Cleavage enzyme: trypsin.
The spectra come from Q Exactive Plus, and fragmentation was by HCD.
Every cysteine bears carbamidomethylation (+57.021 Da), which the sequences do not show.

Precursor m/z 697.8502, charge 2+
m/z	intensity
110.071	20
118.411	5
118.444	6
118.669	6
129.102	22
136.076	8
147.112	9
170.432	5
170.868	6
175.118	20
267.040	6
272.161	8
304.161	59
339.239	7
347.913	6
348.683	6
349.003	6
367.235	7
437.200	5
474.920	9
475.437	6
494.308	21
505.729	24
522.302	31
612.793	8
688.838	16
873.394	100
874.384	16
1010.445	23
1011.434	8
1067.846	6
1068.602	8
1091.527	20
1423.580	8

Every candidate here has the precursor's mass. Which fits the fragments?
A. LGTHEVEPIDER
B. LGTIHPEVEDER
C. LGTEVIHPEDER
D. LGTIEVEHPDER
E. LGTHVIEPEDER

B, that is, LGTIHPEVEDER.

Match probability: 99%
Peak annotations:
110.071	imm. H
175.118	y1
272.161	b3
304.161	y2
367.235	b4-H2O
437.200	y7^2
494.308	a5
505.729	y8^2
522.302	b5
612.793	y10^2
688.838	prec-H2O^2
873.394	y7
1010.445	y8
1091.527	b10